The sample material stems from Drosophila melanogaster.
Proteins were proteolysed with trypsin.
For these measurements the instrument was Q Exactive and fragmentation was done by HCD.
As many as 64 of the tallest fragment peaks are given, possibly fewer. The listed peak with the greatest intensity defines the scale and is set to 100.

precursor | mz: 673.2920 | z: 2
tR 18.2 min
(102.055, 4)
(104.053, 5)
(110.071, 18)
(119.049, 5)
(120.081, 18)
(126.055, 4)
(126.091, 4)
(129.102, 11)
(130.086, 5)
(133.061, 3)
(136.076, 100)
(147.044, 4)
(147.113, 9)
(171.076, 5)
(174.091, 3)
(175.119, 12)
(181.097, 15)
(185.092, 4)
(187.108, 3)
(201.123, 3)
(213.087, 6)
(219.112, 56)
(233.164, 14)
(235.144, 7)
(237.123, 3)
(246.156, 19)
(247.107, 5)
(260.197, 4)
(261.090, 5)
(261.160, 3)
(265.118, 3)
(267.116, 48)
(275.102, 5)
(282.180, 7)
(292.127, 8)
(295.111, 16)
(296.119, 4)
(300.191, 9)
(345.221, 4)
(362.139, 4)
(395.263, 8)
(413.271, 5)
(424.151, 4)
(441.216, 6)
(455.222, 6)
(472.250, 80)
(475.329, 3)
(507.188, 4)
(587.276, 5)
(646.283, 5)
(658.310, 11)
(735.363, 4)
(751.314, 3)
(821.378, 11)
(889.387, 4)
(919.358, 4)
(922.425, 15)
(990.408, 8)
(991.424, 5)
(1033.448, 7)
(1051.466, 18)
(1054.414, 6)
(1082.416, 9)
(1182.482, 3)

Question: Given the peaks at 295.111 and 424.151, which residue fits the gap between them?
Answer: The gap comes to 129.040. The residue that fits is glutamate (E), residue mass 129.043.

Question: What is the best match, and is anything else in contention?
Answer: YMETYADPEAR
Confidence in the match: 0.99

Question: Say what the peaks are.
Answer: [(136.076, "imm Y"), (472.250, "y4"), (267.116, "a2"), (246.156, "y2"), (1051.466, "y9"), (295.111, "b2"), (922.425, "y8"), (175.119, "y1"), (658.310, "y6"), (821.378, "y7"), (1082.416, "b9-H2O"), (1033.448, "y9-H2O"), (213.087, "internal DP"), (455.222, "y4-NH3"), (587.276, "y5"), (261.090, "internal ME"), (247.107, "internal TY-H2O"), (104.053, "imm M"), (185.092, "internal DP-CO"), (424.151, "b3"), (102.055, "imm E"), (507.188, "b4-H2O"), (362.139, "internal MET"), (265.118, "internal TY"), (237.123, "internal TY-CO")]